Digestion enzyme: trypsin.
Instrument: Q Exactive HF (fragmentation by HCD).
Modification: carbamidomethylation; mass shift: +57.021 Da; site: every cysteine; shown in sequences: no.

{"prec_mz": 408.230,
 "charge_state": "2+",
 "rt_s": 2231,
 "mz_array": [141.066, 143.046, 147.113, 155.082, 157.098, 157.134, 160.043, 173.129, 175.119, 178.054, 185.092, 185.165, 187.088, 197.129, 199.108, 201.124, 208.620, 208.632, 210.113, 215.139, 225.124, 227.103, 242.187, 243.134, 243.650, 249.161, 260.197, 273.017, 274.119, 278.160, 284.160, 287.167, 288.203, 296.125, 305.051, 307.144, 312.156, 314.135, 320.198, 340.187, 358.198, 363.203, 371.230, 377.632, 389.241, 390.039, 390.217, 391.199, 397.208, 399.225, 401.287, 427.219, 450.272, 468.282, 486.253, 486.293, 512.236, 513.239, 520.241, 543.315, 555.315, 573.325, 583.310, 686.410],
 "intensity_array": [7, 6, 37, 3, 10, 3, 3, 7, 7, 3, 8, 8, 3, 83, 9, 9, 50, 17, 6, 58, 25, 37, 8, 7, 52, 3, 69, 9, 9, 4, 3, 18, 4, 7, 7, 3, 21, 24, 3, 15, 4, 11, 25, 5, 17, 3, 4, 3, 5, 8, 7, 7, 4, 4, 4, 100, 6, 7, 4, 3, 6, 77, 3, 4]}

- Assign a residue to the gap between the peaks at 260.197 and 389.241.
  For a gap of 129.044, the match is glutamate (E), with residue mass 129.043.

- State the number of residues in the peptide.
  It contains 7 residues.

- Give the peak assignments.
  y1+ at 147.113, int(SP-CO) at 157.098, int(LS-CO) at 173.129, int(SP) at 185.092, int(PE-CO) at 199.108, int(LS) at 201.124, a2+ at 215.139, b2-H2O+ at 225.124, int(PE) at 227.103, y2-H2O+ at 242.187, b2+ at 243.134, y4++ at 243.650, y2+ at 260.197, y5-H2O++ at 278.160, y5++ at 287.167, int(SPE-H2O) at 296.125, b3-H2O+ at 312.156, int(SPE) at 314.135, int(PEL) at 340.187, y3-H2O+ at 371.230, y3+ at 389.241, parent-H2O++ at 399.225, b4+ at 427.219, y4-H2O+ at 468.282, y4+ at 486.293, y5-H2O+ at 555.315, y5+ at 573.325, y6+ at 686.410

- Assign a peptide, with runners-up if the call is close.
  ELSPELK
Match confidence: 0.99

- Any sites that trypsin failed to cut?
  It has none.

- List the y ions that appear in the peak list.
  y1, y2, y3, y4, y5 and y6.